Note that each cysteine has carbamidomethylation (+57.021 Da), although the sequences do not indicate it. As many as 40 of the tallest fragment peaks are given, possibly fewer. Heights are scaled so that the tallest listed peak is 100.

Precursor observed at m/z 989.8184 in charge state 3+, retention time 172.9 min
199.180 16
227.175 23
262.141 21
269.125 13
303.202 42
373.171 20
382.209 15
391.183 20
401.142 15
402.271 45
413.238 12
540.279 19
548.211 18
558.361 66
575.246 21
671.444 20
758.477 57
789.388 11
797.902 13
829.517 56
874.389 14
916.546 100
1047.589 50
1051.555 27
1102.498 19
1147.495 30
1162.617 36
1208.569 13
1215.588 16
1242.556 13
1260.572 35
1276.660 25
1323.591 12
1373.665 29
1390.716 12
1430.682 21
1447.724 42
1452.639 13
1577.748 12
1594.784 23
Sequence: ASPGNLSQ(deam)FEDILFGNNDMSASIGVVGVK
Confidence: probable, 95%
Mods: deamidation on Q8 | Chemical formula: C129H203N33O45S | Precursor mass error: +0.1 ppm | Matched intensity: 79% | Cleavages seen: 16 of 28 | Species: Homo sapiens
Peak labels: 916.546 [y10]; 558.361 [y6]; 758.477 [y8]; 829.517 [y9]; 1047.589 [y11]; 402.271 [y4]; 1447.724 [y15]; 303.202 [y3]; 1162.617 [y12]; 1260.572 [b12]; 1147.495 [b11]; 1373.665 [b13]; 1276.660 [y13]; 227.175 [int IL]; 1594.784 [y16]; 1430.682 [y15-NH3]; 671.444 [y7]; 540.279 [b6]; 199.180 [int IL-CO]; 382.209 [int PGNL]; 401.142 [int GNND]; 1242.556 [b12-H2O]; 269.125 [int PGN]; 797.902 [y16++]; 1577.748 [b15]; 1390.716 [y14]; 789.388 [y16-NH3++]

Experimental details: Sampled organism(s): Homo sapiens. Sample conditions: run type: fraction series; material: cell lysate tryptic digest; method: 2D SCX-RP UHPLC-MS/MS, long gradients; fraction: SCX 20 mM salt step. Protein cleavage by trypsin. The peptide ions were fragmented by HCD.